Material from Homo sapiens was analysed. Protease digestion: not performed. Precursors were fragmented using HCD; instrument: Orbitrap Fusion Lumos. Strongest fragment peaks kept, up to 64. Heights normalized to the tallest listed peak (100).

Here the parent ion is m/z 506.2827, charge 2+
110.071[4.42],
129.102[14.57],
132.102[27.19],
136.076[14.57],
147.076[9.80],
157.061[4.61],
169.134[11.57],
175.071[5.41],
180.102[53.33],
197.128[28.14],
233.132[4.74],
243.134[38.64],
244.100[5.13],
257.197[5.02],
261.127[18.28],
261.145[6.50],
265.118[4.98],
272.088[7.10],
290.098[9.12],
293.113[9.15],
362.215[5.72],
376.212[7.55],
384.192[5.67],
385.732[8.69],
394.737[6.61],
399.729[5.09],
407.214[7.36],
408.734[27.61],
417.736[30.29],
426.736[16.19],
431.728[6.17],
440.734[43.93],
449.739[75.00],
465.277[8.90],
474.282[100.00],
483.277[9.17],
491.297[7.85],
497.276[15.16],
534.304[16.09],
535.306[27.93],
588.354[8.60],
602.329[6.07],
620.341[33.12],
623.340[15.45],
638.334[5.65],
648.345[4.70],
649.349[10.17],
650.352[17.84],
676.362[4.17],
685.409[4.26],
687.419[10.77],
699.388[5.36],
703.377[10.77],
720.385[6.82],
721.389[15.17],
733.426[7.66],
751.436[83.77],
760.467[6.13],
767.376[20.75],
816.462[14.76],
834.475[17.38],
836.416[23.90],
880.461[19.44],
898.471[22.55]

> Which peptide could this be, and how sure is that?
LM(ox)KKAYEL
Reliability: 0.85
Not ruled out: IM(ox)KKAYEL (0.15)

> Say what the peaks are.
y1 = 132.102, Imm-Y = 136.076, b2-CH4SO = 197.128, a2 = 233.132, y2-H2O = 243.134, b2 = 261.127, y2 = 261.145, b6 2+ = 376.212, b7-H2O 2+ = 431.728, b7 2+ = 440.734, y7 2+ = 449.739, prec-CH4SO 2+ = 474.282, KKAY internal = 491.297, prec-H2O 2+ = 497.276, b5 = 588.354, y5 = 623.340, b6-CH4SO = 687.419, y6-H2O = 733.426, y6 = 751.436, b7-CH4SO = 816.462, y7-CH4SO = 834.475, b7 = 880.461, y7 = 898.471

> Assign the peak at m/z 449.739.
The m/z 449.739 peak is y7 2+, meaning the last 7 residues (MKKAYEL), charge 2+.

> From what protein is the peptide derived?
Myocyte-specific enhancer factor 2A (MEF2A, Q02078), residues 28 to 35 (other genes whose proteins hold it: 4).

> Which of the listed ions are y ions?
y1, y2, y5, y6 and y7.

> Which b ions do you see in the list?
b2, b5, b6 and b7.